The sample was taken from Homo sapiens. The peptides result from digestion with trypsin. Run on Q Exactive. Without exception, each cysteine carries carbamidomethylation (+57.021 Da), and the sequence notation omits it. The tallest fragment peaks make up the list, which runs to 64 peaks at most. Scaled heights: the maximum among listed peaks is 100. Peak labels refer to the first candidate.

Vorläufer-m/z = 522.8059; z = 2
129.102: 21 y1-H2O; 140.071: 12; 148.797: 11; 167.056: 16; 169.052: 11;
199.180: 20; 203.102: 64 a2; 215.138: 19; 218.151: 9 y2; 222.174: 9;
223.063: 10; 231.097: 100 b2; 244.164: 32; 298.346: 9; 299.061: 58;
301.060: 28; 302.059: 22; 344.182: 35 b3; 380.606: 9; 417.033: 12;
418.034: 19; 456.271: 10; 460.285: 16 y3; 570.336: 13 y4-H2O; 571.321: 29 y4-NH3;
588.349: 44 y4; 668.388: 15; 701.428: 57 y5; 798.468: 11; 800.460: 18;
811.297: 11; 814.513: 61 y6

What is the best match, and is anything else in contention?
TELIQK[GG]AK
P(correct): 0.98

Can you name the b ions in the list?
b2 and b3.

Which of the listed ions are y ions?
y2, y3, y4, y5 and y6.

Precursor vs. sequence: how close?
Theoretical m/z = 522.8060, thus error = -0.3 ppm.

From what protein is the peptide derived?
14-3-3 protein theta (YWHAQ, P27348), residues 4 to 11.